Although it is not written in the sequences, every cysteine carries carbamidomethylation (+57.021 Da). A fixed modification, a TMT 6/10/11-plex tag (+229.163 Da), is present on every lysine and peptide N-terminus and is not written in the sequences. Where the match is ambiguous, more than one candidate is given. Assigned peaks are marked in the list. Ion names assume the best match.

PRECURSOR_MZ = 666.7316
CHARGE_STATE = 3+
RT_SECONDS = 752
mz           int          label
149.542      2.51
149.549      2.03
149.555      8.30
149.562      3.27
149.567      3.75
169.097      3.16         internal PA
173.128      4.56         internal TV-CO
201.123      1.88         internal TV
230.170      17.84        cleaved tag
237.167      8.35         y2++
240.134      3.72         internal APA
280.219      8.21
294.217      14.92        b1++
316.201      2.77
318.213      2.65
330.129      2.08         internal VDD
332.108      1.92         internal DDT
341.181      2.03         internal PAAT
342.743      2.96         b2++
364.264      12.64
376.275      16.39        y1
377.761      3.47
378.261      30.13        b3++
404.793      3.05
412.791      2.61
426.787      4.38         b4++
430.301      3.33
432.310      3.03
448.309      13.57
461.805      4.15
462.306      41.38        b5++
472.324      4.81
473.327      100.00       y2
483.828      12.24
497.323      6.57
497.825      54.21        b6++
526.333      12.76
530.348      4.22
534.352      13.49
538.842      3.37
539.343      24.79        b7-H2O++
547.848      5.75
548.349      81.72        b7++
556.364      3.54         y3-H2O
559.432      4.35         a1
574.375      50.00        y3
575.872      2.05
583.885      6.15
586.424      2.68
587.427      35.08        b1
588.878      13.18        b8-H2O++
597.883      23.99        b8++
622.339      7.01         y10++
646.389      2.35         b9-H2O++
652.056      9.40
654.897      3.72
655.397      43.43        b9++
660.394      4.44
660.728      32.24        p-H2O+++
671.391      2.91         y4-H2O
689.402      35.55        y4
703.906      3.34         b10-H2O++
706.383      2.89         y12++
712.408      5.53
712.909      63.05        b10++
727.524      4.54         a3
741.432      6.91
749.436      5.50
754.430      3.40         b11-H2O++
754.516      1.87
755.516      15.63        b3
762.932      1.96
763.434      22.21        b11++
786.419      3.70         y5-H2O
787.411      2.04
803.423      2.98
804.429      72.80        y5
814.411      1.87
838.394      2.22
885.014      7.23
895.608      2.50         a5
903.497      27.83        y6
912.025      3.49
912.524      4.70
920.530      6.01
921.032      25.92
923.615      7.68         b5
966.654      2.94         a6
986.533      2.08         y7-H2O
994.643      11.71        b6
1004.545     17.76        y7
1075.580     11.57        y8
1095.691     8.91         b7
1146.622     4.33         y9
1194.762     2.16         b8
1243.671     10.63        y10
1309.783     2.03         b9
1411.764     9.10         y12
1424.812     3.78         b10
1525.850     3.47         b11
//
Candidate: KPAPAATVDDTPK
P(correct): 0.99
Mods: only the fixed ones
Error: -1.8 ppm
Matched intensity: 80%
Bonds covered: 12 of 12
Taxon: Chaetomium thermophilum
Observed mass: 1997.173 Da

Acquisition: The specimen is from Thermochaetoides thermophila. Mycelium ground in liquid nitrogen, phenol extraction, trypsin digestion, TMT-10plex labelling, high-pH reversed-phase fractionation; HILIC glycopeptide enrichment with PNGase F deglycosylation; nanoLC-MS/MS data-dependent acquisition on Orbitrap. Experimental condition: strain: CGMCC 3.17990; material: mycelium; medium: CCM medium; time: 3 days growth; temperature: 30, 50 and 55 °C mixed in one TMT set; fraction: 2. The digest was prepared with trypsin. Which instrument and fragmentation? Q Exactive Plus and HCD.